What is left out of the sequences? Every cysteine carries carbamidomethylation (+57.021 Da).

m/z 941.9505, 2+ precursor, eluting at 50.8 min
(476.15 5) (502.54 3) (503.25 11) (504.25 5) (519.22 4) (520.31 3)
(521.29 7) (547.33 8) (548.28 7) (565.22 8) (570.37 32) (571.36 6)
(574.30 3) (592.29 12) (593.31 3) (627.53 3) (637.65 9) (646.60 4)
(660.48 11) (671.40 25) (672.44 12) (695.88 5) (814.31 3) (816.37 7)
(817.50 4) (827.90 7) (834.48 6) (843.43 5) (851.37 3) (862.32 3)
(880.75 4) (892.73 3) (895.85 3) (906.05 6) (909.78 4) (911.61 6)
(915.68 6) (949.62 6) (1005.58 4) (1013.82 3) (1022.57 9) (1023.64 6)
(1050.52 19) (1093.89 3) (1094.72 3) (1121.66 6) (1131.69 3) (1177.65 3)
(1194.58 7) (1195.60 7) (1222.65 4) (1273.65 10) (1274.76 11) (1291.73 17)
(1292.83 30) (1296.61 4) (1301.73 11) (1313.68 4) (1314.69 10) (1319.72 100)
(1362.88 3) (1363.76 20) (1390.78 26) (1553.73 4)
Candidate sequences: no peptide assigned

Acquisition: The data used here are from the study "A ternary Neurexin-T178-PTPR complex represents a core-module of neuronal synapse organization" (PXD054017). The study's record names Mus musculus and Rattus norvegicus. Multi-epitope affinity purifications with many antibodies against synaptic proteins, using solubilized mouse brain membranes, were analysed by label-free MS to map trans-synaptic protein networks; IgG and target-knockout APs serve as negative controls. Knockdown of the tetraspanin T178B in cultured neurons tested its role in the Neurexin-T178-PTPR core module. The protease used was trypsin. MS2 resolution: low (0.5 m/z tolerance).